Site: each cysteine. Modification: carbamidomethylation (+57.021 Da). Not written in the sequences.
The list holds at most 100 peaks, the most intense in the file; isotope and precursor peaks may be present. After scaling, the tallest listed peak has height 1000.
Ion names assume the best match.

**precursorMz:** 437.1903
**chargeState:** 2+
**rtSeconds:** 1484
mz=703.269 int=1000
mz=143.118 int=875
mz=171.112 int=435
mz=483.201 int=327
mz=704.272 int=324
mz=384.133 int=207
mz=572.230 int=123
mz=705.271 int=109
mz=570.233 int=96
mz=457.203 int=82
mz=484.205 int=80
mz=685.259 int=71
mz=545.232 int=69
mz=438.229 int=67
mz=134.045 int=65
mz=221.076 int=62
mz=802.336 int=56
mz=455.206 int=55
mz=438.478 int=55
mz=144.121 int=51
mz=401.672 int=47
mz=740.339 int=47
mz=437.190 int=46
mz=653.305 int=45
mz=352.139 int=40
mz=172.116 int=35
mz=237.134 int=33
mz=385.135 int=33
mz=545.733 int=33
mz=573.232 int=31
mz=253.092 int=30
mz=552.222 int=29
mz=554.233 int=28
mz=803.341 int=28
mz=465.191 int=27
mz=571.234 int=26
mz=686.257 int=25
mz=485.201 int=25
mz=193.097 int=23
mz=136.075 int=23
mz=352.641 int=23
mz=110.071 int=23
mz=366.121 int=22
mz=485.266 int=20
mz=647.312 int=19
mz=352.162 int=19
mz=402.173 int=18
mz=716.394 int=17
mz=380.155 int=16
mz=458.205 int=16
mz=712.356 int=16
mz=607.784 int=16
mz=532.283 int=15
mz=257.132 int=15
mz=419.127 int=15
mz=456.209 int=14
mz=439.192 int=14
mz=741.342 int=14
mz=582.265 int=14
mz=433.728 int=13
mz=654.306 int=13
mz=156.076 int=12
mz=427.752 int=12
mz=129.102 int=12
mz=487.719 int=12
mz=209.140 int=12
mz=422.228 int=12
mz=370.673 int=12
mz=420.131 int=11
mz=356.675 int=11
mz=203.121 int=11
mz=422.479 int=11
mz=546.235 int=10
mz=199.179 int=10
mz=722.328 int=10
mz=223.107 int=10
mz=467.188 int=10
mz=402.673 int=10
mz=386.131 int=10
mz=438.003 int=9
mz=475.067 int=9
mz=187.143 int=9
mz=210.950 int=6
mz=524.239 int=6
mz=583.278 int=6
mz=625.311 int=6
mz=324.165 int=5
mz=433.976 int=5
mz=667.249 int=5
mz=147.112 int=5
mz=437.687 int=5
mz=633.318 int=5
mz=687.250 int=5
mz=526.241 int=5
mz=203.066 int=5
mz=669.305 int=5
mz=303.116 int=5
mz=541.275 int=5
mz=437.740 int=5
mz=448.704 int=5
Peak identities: y(1) +D (134.05), y(2) +S (221.08), y(4) +HV (457.20), y(5) +D (572.23), y(6) +M (703.27), y(6)++ (352.14), y(7) +V (802.34), y(7)++ (401.67), b(2) +AV (171.11), b(5) +MDH (554.23), b(6) +V (653.31), b(7) +S (740.34), b(7)++ (370.67), y(2)-H2O (203.07), y(4)-H2O (439.19), y(6)-H2O (685.26), b(7)-H2O (722.33), a(2) (143.12), a(5) (526.24), a(6) (625.31), parent++ (437.19), internal-HV-CO (209.14), internal-HV (237.13), internal-DH (253.09), internal-HVS (324.17), internal-DHV (352.16), internal-MDH (384.13), internal-VMDH (483.20), imm H (110.07), a(2) M+1 (144.12), b(2) M+1 (172.12), y(6)++ M+1 (352.64), internal-MDH M+1 (385.14), y(7)++ M+1 (402.17), y(7)++ M+2 (402.67), parent++ M+1 (437.69), y(4) M+1 (458.21), internal-VMDH M+1 (484.21), y(5) M+1 (573.23), b(6) M+1 (654.31), y(6)-H2O M+1 (686.26), y(6) M+1 (704.27), y(6) M+2 (705.27), b(7) M+1 (741.34), y(7) M+1 (803.34)
Ranked matches:
#1 AVMDHVSD [99%]
Calculated mass: 872.3698 Da
Precursor error: -4.3 ppm
Explained intensity: 82%
Bond coverage: 7 of 7
Source protein: Catenin alpha-1 (CTNNA1, P35221)
Precursor neutral mass: 872.366 Da

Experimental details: This one is from Homo sapiens. Fragmentation was carried out by HCD.